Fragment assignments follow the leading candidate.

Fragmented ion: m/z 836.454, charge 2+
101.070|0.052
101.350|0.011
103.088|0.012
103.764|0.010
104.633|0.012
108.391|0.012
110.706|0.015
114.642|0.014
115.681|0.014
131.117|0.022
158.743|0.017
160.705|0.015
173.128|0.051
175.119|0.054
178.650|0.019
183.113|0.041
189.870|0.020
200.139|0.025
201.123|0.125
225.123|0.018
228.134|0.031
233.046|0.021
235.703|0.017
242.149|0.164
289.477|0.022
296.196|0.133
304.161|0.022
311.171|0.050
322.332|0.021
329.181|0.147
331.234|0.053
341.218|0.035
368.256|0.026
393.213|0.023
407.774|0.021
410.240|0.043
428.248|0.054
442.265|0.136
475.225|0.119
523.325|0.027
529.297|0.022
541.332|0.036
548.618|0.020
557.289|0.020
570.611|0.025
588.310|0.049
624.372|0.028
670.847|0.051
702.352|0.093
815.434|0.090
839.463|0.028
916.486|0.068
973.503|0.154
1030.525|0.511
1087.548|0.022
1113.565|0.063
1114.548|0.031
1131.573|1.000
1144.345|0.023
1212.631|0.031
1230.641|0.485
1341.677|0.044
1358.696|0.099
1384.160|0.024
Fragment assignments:
* 175.12 = y1
* 304.16 = y2
* 475.23 = y4
* 588.31 = y5
* 702.35 = y6
* 815.43 = y7
* 916.49 = y8
* 973.50 = y9
* 1030.53 = y10
* 1131.57 = y11
* 1230.64 = y12
* 1358.70 = y13
* 201.12 = b2
* 442.27 = b4
* 541.33 = b5
* 1113.57 = y11-18
* 1114.55 = y11-17
* 557.29 = y11-18^2+
* 1212.63 = y12-18
* 1341.68 = y13-17
* 670.85 = y13-18^2+
* 183.11 = b2-18
* 296.20 = b3-18
* 523.33 = b5-18
* 624.37 = b6-18
* 839.46 = b9-18
* 173.13 = a2
* 200.14 = int QV-28
* 228.13 = int QV
* 242.15 = int LQ
* 311.17 = int SLQ-18
* 329.18 = int SLQ
* 341.22 = int LQV
* 428.25 = int SLQV
* 101.07 = Q immonium
Call: ISLQVTGGTLNIGNER
Est. probability: 99%
PTMs: none | Chemical formula: C70H122N22O25 | Calculated mass: 1670.8951 Da | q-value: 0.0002 | Peptide ends: one end was not made by the enzyme | Residues whose order the peaks leave open: I1-S2, G13-N14

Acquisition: Sample organism: Prevotella intermedia ATCC 25611 = DSM 20706. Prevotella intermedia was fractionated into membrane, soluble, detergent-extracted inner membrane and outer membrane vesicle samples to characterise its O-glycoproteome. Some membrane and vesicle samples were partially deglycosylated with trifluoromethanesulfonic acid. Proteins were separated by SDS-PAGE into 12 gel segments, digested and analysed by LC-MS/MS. Sample details: strain: ATCC 25611. Peptides were produced with trypsin as the protease. The measurements were made on Orbitrap Fusion Lumos.